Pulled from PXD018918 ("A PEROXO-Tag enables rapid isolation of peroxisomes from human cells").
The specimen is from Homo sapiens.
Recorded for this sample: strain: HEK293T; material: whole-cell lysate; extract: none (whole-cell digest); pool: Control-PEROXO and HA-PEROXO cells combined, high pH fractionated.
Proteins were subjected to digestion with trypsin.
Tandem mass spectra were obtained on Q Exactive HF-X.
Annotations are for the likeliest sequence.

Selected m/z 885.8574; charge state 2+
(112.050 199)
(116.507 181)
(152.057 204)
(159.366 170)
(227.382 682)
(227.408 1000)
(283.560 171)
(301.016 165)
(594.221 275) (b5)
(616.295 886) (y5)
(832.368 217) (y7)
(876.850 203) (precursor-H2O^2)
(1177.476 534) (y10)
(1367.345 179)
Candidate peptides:
1) TTEC(mmts)ISEESEPEDQK | tentative, 60%
2) something unlisted | tentative, 40%